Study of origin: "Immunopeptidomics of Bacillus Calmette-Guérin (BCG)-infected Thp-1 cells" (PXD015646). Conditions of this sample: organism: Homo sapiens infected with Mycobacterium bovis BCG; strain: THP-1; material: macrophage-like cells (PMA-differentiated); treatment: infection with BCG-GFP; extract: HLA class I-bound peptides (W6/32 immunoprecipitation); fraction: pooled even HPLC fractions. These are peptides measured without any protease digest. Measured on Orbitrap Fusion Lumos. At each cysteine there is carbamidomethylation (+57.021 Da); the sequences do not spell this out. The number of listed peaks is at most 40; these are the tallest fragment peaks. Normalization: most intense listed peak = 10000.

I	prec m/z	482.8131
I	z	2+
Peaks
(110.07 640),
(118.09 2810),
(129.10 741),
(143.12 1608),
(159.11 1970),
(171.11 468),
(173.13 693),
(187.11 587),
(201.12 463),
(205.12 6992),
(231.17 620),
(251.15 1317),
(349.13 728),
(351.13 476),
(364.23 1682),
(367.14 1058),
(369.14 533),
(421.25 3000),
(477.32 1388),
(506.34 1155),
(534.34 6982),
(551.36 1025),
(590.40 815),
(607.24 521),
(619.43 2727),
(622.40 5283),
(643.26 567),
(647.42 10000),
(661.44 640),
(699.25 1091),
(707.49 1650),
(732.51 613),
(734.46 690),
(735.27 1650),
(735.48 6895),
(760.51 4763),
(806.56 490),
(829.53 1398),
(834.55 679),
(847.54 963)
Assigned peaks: 118.09 = y1, 205.12 = y2, 171.11 = b2, 421.25 = b4, 534.34 = b5, 647.42 = b6, 760.51 = b7, 847.54 = b8, 187.11 = y2-H2O, 829.53 = b8-H2O, 143.12 = a2, 506.34 = a5, 619.43 = a6, 732.51 = a7, 173.13 = int. LS-CO, 201.12 = int. LS, 251.15 = int. LH, 364.23 = int. LHL, 477.32 = int. LHLL, 110.07 = immonium H
Call: AVLHLLLSV
Estimated confidence: high
Modifications: none | Chemical formula: C46H81N11O11 | Precursor mass error: -0.1 ppm | Matched intensity: 64% | Cleavages seen: 6 of 8 | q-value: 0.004 | Order not shown by the fragments: A1-V2, L3-H4